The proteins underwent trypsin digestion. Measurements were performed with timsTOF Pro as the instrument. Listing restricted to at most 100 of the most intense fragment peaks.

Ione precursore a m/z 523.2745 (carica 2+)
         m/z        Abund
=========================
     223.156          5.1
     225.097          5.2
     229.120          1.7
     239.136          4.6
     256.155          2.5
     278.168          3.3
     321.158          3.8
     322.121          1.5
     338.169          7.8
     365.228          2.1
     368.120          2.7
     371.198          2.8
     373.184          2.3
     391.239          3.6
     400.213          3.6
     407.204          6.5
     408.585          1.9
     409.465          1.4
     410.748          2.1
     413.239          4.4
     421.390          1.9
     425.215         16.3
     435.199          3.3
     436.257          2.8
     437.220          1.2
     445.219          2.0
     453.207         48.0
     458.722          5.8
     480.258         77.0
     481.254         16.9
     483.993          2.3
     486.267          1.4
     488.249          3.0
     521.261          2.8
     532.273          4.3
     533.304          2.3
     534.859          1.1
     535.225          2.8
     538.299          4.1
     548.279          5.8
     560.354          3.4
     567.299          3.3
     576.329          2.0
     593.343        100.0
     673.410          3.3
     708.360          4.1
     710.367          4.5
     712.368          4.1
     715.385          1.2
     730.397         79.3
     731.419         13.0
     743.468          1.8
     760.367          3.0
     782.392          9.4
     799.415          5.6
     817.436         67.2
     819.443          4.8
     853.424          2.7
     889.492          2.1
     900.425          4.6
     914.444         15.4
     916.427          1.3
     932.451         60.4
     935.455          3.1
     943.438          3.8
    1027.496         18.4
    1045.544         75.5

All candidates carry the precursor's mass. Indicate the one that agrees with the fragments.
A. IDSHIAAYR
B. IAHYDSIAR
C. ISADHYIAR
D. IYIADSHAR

Choice A (IDSHIAAYR). Matched b and y ion counts: 8 for A, 1 for B, 1 for C and 1 for D.

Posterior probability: 99%
Peak labels:
225.097  int. SH
229.120  b2
321.158  y2-NH3
400.213  y7-H2O²⁺
425.215  a4
435.199  b4-H2O
453.207  b4
480.258  y4
548.279  b5-H2O
593.343  y5
708.360  b7
730.397  y6
799.415  y7-H2O
817.436  y7
853.424  b8-H2O
914.444  y8-H2O
932.451  y8
1045.544  precursor